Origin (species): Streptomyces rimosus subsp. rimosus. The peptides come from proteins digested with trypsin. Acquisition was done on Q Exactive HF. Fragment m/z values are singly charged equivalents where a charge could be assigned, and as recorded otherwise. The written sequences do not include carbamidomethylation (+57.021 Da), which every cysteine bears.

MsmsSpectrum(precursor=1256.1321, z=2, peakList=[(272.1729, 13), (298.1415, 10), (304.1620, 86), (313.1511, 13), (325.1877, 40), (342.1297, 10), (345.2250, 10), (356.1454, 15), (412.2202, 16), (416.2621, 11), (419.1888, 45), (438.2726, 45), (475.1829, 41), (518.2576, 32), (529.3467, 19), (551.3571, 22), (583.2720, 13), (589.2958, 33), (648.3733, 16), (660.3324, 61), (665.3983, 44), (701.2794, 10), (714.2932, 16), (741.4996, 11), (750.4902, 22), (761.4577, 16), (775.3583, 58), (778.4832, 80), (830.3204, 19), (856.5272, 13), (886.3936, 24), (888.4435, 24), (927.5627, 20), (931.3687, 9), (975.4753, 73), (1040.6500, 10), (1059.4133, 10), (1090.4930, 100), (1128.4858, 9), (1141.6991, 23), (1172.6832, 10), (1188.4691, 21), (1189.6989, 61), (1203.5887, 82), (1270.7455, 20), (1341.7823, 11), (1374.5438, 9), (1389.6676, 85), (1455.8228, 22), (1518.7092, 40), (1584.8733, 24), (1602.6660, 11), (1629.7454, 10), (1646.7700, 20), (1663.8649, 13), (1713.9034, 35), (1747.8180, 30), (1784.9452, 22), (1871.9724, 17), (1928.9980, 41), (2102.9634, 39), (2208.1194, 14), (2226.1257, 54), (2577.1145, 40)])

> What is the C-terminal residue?
Arginine [R].

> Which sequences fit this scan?
AVDPEAGSAEENAETLADLVLAAVR
ID confidence: 99%
Could also be: none

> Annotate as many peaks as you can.
345.2250 y3 | 416.2621 y4 | 529.3467 y5 | 741.4996 y7 | 856.5272 y8 | 927.5627 y9 | 1040.6500 y10 | 1141.6991 y11 | 1270.7455 y12 | 1341.7823 y13 | 1455.8228 y14 | 1584.8733 y15 | 1713.9034 y16 | 1784.9452 y17 | 1871.9724 y18 | 1928.9980 y19 | 2226.1257 y22 | 583.2720 b6 | 2208.1194 y22-18 | 298.1415 int(PEA) | 342.1297 int(DPE)

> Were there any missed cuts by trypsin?
Zero missed sites.

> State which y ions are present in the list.
y3, y4, y5, y7, y8, y9, y10, y11, y12, y13, y14, y15, y16, y17, y18, y19 and y22.